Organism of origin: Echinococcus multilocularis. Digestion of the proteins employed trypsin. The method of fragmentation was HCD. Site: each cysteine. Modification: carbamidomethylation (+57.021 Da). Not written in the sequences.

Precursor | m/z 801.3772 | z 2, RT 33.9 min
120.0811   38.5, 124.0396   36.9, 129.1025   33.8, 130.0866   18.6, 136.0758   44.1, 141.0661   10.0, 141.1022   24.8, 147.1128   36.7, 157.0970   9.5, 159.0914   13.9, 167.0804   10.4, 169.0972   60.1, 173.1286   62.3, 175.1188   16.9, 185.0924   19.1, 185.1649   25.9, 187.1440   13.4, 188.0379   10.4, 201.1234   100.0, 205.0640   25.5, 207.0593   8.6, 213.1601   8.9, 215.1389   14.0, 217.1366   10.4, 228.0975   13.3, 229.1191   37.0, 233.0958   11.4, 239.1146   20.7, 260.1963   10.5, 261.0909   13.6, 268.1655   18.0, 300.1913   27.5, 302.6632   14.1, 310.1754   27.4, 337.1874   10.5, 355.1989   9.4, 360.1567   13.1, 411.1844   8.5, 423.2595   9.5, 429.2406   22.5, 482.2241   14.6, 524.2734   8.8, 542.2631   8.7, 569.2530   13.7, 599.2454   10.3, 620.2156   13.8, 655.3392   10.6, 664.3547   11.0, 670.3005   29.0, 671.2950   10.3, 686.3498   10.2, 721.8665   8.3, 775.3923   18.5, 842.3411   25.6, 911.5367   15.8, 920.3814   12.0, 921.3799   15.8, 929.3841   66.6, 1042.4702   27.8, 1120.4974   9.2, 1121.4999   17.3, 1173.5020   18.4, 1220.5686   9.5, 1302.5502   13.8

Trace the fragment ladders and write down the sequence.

The precursor ion (m/z 801.3772, charge 2+) has a neutral mass of 1600.740 Da.

The y series goes from the C-terminus, and its starting value is water plus a proton (19.018):
y1 147.1128: +128.0950 = K
y2 310.1754: +163.0626 = Y
y4 482.2241: +172.0487 = possibly D + G
y5 569.2530: +87.0289 = S
y6 670.3005: +101.0475 = T
y8 842.3411: +172.0406 = possibly D + G
y9 929.3841: +87.0430 = S
y10 1042.4702: +113.0861 = L/I
y11 1173.5020: +131.0318 = M
y12 1302.5502: +129.0482 = E
Spacing between the final y ion and MH+: 299.20 = an unassigned stretch

b ladder from the N-terminus, baseline proton = 1.007:
b2 201.1234: +200.1161 = possibly L/I + S, or T + V
b3 300.1913: +99.0679 = V
b4 429.2406: +129.0493 = E

What the steps support is [200.1161 Da]VEMLS[172.0406 Da]TS[172.0487 Da]YK; they leave the rest open. L is written for L/I.

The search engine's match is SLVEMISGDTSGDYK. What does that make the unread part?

Gap 200.1161 -> SL (200.116)
Gap 172.0406 -> GD (172.048)
Gap 172.0487 -> GD (172.048)
Whole peptide: calculated 1600.729 Da, measured 1600.740.

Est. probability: 0.90
Fragment assignments:
y1+ 147.1128
y2+ 310.1754
y4+ 482.2241
y5+ 569.2530
y6+ 670.3005
y8+ 842.3411
y9+ 929.3841
y10+ 1042.4702
y11+ 1173.5020
y12+ 1302.5502
b2+ 201.1234
b3+ 300.1913
b4+ 429.2406
y1-H2O+ 129.1025
y1-NH3+ 130.0866
b5-H2O+ 542.2631
b6-H2O+ 655.3392
a2+ 173.1286
LV-CO internal 185.1649
LV internal 213.1601
VE internal 229.1191
EM-CO internal 233.0958
EM internal 261.0909
VEM internal 360.1567
Imm-Y 136.0758